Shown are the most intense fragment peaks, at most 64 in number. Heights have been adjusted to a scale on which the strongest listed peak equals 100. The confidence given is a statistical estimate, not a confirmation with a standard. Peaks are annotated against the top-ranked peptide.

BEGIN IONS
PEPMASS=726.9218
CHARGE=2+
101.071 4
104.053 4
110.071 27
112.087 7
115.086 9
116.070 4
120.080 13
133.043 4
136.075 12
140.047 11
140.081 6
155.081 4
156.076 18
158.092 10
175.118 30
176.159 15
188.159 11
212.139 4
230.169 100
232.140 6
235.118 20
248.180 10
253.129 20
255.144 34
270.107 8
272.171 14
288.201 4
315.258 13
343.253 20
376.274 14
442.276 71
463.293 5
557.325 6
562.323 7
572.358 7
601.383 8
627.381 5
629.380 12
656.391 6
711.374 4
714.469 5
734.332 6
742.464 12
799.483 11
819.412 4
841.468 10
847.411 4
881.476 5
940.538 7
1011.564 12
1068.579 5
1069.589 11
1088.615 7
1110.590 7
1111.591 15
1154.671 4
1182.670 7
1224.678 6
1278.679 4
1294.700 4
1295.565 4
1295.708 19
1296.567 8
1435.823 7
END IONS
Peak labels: {"101.071": "Q immonium", "112.087": "R-NH3 immonium", "158.092": "y1-NH3+", "175.118": "y1+", "230.169": "tag ion", "255.144": "y2-NH3+", "270.107": "internal GPD", "272.171": "y2+", "315.258": "a1+", "343.253": "b1+", "442.276": "y4+", "572.358": "b3+", "601.383": "a4+", "629.380": "b4+", "711.374": "y7+", "714.469": "a5+", "742.464": "b5+", "799.483": "b6+", "881.476": "y9+", "1011.564": "b8+", "1068.579": "b9+", "1110.590": "y11+"}
Candidates:
* [TMT6plex]-LTQGIGPDGLPR 99%
Molecular formula: C61[13C]4H110N17[15N]O19 | Monoisotopic mass: 1451.8299 Da | Precursor mass error: -0.6 ppm | Explained intensity: 52% | Cleavages seen: 9 of 11 | Source protein: calcium/calmodulin-dependent protein kinase (NEMVEDRAFT_v1g157808, A7RF52) | Position in protein: 436-447 | Taxon: Nematostella vectensis | Neutral mass: 1451.829 Da | Order not fixed by the main ion series: T2-Q3, P7-D8

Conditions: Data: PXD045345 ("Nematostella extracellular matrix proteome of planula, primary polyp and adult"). The sample is from Nematostella vectensis. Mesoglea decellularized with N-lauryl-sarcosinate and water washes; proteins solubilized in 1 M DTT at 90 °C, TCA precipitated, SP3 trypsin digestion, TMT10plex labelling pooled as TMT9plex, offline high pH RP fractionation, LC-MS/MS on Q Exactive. Cleavage enzyme: trypsin. These spectra were measured on Q Exactive.